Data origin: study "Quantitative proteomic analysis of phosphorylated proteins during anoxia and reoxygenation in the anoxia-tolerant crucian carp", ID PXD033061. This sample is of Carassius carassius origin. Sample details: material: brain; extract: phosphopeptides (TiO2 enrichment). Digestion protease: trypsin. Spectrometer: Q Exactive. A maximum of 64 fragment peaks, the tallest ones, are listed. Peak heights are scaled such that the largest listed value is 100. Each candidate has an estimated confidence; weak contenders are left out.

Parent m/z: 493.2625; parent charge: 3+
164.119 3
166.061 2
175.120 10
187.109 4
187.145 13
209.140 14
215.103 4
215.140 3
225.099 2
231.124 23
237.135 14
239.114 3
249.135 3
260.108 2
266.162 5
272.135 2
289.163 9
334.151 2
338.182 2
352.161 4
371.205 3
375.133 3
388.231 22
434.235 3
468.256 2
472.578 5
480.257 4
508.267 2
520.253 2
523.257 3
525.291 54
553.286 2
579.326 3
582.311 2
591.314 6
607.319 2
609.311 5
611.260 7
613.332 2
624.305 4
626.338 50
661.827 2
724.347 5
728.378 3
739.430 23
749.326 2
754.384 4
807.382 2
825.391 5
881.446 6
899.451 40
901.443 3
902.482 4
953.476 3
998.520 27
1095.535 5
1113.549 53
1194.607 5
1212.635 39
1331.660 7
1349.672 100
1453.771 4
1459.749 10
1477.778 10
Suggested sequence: KHVDVC(cam)LTHVNR
Confidence: 99%
Competing matches: none close
Mods: carbamidomethylation on C6; Formula: C62H104N22O18S; Calculated mass: 1476.7620 Da; Precursor error: +2.5 ppm; Bonds covered: 11 of 11
Fragment assignments:
y_1	175.120
y_2	289.163
y_3	388.231
y_4	525.291
y_5	626.338
y_6	739.430
y_7	899.451
y_8	998.520
y_9	1113.549
y_11	1349.672
b_2	266.162
b_4	480.257
b_5	579.326
y_2-NH3	272.135
y_3-NH3	371.205
y_4-NH3	508.267
y_5-NH3	609.311
y_7-H2O	881.446
y_9-H2O	1095.535
y_10-H2O	1194.607
y_11-H2O	1331.660
b_2-NH3	249.135
parent	1477.778
internal-VD-CO	187.109
internal-LT-CO	187.145
internal-HV-CO	209.140
internal-VD	215.103
internal-LT	215.140
internal-HV	237.135
internal-TH	239.114
internal-VC(cam)	260.108
internal-THV	338.182
internal-HVD	352.161
internal-DVC(cam)	375.133